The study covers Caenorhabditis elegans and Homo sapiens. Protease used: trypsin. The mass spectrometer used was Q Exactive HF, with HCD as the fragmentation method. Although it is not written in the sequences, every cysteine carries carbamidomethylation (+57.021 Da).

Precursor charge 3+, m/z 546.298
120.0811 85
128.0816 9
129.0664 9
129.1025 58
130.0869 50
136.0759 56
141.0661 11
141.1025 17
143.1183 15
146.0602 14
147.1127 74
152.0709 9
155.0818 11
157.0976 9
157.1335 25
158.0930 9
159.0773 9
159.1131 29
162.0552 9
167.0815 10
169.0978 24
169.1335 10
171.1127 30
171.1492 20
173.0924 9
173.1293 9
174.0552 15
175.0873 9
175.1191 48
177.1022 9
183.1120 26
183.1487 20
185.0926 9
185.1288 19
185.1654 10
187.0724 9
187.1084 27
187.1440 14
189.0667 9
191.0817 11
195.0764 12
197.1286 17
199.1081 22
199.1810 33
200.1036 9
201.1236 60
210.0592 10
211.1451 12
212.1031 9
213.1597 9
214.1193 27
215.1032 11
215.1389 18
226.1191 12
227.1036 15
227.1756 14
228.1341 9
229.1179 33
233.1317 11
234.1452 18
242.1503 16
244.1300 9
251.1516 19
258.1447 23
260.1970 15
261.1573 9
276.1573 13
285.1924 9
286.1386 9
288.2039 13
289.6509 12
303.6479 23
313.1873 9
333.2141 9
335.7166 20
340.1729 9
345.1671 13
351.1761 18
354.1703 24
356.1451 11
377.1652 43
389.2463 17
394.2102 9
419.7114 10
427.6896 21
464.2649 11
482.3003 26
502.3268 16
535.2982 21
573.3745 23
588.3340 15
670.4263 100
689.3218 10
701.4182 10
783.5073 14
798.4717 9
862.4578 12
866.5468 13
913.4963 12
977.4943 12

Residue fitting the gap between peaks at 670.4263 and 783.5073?
The peaks are 113.0810 apart, matching leucine or isoleucine (L/I) with residue mass 113.0841.

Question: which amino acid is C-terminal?
R, that is, arginine.

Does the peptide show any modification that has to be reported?
Yes, modified as follows: oxidation on M7.

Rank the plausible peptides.
TPEELHM[Oxidation]LPAITLR
Est. probability: 99%

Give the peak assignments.
- 158.0930: y1-NH3+
- 171.1127: a2+
- 175.1191: y1+
- 199.1081: b2+
- 288.2039: y2+
- 335.7166: y6++
- 345.1671: b6-H2O++
- 354.1703: b6++
- 356.1451: int(PEE)
- 389.2463: y3+
- 427.6896: b7++
- 573.3745: y5+
- 670.4263: y6+
- 689.3218: b6-H2O+
- 783.5073: y7+
- 866.5468: y8-CH4SO+

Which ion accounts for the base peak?
m/z 670.4263 is due to y6+, that is, the last 6 residues (PAITLR), charge 1+.

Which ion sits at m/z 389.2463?
The peak at m/z 389.2463 is the ion y3+, which here means the last 3 residues (TLR), charge 1+.